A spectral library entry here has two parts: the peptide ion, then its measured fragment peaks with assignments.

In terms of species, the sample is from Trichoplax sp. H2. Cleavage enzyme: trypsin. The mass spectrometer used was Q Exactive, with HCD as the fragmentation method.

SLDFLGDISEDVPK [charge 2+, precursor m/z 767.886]
118.336 26
120.081 260 imm. F
129.102 147 y1-H2O
130.086 28 y1-NH3
133.086 49
136.075 111
147.101 41
147.113 101 y1
157.435 27
169.134 45 int(VP-CO)
173.114 45
173.128 999 a2
175.119 46
177.111 28
197.129 42 int(VP)
201.124 475 b2
202.124 32
211.324 25
226.155 44 y2-H2O
229.118 33 int(LD)
230.076 41
233.164 108
235.108 183 int(DF-CO)
244.166 374 y2
263.102 64 int(DF)
298.138 31 b3-H2O
303.168 30
316.117 44
316.150 502 b3
343.235 39 y3
373.170 38 int(GDIS)
376.186 61 int(LDF)
433.208 40 int(DFLG)
435.222 53 a4
445.211 57 b4-H2O
458.266 40 y4
463.218 107 b4
503.283 39
552.794 49
644.586 27
656.827 29
667.833 30 y12++
674.335 48 y6
688.311 32
716.301 45
736.701 35
787.407 45
873.821 31
878.383 31
907.454 29
908.450 36
959.469 269 y9
960.458 49
1072.549 128 y10
1103.573 30
1104.579 111
1219.604 58 y11
1334.630 54 y12
Est. probability: 0.99

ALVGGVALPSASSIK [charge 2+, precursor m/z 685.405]
96.758 245
101.071 184
102.055 999
104.053 190
110.071 93
112.040 271
120.081 532
129.066 80
129.102 428 y1-H2O
130.050 729
130.086 200 y1-NH3
136.076 406
147.113 276 y1
157.134 656 a2
169.133 90
175.119 194
183.077 83
185.129 783 b2
185.165 623
187.107 85
197.128 82
199.071 261
199.180 229
200.103 267
201.122 165
213.160 235
214.118 90 int(VGG)
228.135 274 int(GVA)
233.131 318
235.144 257
240.134 90
241.081 689
258.145 153
259.092 207
261.127 279
263.139 262
284.197 198 b3
285.155 192 int(GGVA)
285.192 202
299.171 150
313.186 168 int(VGGV)
343.160 260 int(PSAS)
356.108 168
357.213 171
360.195 246
370.246 93 a5
371.230 82
398.239 252 b5
408.215 202
414.197 183
497.307 83 b6
654.269 83
689.381 632 y7
706.279 81
786.429 95
802.467 214 y8
821.303 253
873.502 514 y9
899.512 240
934.390 227
935.386 249
1008.492 81
1010.585 173
1086.609 477 y12
Est. probability: 0.99

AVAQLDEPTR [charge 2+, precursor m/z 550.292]
84.045 146 imm. E-H2O
84.081 239
86.097 517 imm. L/I
87.056 308
89.071 124
96.757 127
101.071 187 imm. Q
102.055 148 imm. E
110.072 251
120.081 154
129.102 342
130.086 99
136.076 229
143.118 999 a2
145.097 269
147.113 196
158.092 41 y1-NH3
159.112 181
169.097 123
171.112 767 b2
173.092 240
175.119 375 y1
183.075 158
187.107 150
197.128 121
199.180 42
200.102 449 int(AQ)
201.123 39
214.155 77 a3
215.139 40
217.082 69
242.149 190 b3
251.150 122
259.176 73
267.108 38
288.202 239
298.139 131
313.187 70 int(AQL)
331.197 137
356.191 82 y3-NH3
370.209 72 b4
373.218 245 y3
406.729 80
420.713 91 y7-H2O++
437.215 35
502.259 247 y4
521.250 248
522.247 37
541.297 35
600.370 72
617.288 413 y5
620.319 209
710.283 38
730.373 500 y6
783.379 195
812.445 114
840.419 109 y7-H2O
841.406 83 y7-NH3
858.441 144
912.419 92
927.493 36
929.468 254 y8
930.457 87
999.462 42
Est. probability: 0.99

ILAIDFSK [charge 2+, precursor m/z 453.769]
69.070 40
70.066 77
72.081 160
74.061 13
84.045 27
84.081 72 imm. K-NH3
86.097 999 imm. L/I
86.101 13
87.056 32
88.040 26 imm. D
96.755 49
96.761 14
101.071 25
102.055 14
110.071 31
120.081 115 imm. F
129.102 85 y1-H2O
130.086 29 y1-NH3
136.076 29
143.117 27
147.113 85 y1
157.133 15 int(LA-CO)
159.091 30
171.149 24
175.118 39
185.128 12 int(LA)
185.165 25
188.102 12
197.128 11
199.162 11
199.180 256 a2
201.123 11
215.139 16
227.175 88 b2
228.134 14
234.144 34 y2
300.155 27 int(AID)
359.266 12
381.212 37 y3
422.738 12
496.238 31 y4
545.344 31
609.322 12 y5
680.357 65 y6
793.441 11 y7
Est. probability: 0.99

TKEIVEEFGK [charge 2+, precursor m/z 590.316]
84.045 71 imm. E-H2O
84.081 302 imm. K-NH3
86.097 141 imm. L/I
87.056 14
96.756 50
100.076 35
110.072 37
112.087 14
120.081 45 imm. F
129.102 999 y1-H2O
130.086 42 y1-NH3
136.076 53
145.097 50
147.112 67 y1
155.081 16
158.092 29
173.092 53
173.128 14
175.119 128
185.128 15
185.164 37
186.123 39 y2-H2O
187.144 15
197.127 12
201.123 100
204.134 63 y2
212.138 58 b2-H2O
213.122 12 b2-NH3
229.118 34
230.150 126 b2
240.134 12
242.185 12
246.156 100
261.972 104
286.138 27
341.181 13 b3-H2O
351.201 74 y3
358.159 15 int(VEE)
359.192 64 b3
444.040 28
451.265 40
453.233 13
458.236 15
466.229 13
467.233 29 y8-NH3++
475.245 34
480.244 39 y4
532.777 36
533.275 69
539.790 17 y9++
559.279 14
560.288 17
609.286 39 y5
630.321 12
631.321 12
708.357 82 y6
717.351 46
729.311 59
765.393 15
821.445 68 y7
932.464 14 y8-H2O
937.446 66
950.484 94 y8
1006.311 13
Est. probability: 0.99